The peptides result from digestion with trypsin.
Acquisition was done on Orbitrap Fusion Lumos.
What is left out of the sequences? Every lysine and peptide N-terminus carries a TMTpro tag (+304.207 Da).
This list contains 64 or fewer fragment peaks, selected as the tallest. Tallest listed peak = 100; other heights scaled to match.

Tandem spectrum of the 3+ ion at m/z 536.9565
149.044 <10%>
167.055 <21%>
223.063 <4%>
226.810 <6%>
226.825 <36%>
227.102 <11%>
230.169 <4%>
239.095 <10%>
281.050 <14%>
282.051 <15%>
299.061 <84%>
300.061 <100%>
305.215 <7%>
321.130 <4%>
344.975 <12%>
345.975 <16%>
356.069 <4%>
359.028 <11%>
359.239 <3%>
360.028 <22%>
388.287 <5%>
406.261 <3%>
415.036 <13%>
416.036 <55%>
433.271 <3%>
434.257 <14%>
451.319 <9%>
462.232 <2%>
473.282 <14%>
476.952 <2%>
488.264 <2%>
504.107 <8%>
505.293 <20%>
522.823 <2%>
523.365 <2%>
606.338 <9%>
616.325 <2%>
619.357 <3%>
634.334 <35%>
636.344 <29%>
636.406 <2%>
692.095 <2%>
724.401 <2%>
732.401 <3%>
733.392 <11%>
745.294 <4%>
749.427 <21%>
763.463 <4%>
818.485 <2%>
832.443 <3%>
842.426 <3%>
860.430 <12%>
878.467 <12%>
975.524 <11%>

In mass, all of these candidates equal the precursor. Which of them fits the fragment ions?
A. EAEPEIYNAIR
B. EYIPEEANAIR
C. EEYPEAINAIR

It is A, EAEPEIYNAIR. Matched fragment ions of the b and y series: 11 for A, 3 for B and 3 for C.

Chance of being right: 99%
Fragment annotation: 359.24: y3 | 473.28: y4 | 636.34: y5 | 749.43: y6 | 878.47: y7 | 975.52: y8 | 488.26: y8++ | 434.26: b1 | 505.29: b2 | 634.33: b3 | 860.43: b5 | 732.40: y6-NH3 | 616.33: b3-H2O | 842.43: b5-H2O | 406.26: a1 | 606.34: a3 | 462.23: int IYNA | 305.22: whole tag